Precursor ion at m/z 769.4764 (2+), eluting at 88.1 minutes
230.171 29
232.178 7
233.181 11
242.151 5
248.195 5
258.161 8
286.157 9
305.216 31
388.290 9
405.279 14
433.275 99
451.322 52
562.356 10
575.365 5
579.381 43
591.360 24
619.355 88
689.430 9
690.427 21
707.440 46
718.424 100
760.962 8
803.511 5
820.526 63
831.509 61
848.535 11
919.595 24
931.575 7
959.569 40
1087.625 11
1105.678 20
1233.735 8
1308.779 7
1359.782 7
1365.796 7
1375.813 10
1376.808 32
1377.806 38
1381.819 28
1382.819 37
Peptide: (tmtpro)-QWVLQQK(tmtpro) (0.99)
Mods: a TMTpro tag on the N-terminus and a TMTpro tag on K7
Molecular formula: C59[13C]14H118N14[15N]4O17
Monoisotopic mass: 1536.9273 Da
Intensity explained: 76%
Bond coverage: 6 of 6
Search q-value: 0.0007
Protein: Outer kinetochore KNL1 complex subunit ZWINT (Zwint, Q9CQU5)
Position in protein: 161-167
Species: Mus musculus
Annotated peaks: 718.424 b(3)+, 433.275 b(1)+, 619.355 b(2)+, 820.526 y(4)+, 831.509 b(4)+, 451.322 y(1)+, 707.440 y(3)+, 579.381 y(2)+, 959.569 b(5)+, 305.216 cleaved tag, 591.360 a(2)+, 919.595 y(5)+, 690.427 a(3)+, 1105.678 y(6)+, 405.279 a(1)+, 1087.625 b(6)+, 562.356 y(2)-NH3+, 689.430 y(3)-H2O+, 286.157 internal WV, 258.161 internal WV-CO, 760.962 precursor-NH3++, 931.575 a(5)+, 803.511 a(4)+, 242.151 internal LQ

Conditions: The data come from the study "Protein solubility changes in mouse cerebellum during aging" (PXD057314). In terms of species, the sample is from Mus musculus. The study examines how protein solubility in mouse cerebellum changes with age, profiling soluble and insoluble (insolubilome) tissue fractions. Samples were pooled in one 18-plex TMT set, and each run is one basic pH reverse phase fraction of that pooled mix. The sample: run type: fraction series; material: cerebellum; fraction: 30. For digestion, trypsin was used. Measured on Orbitrap Exploris 480 (HCD).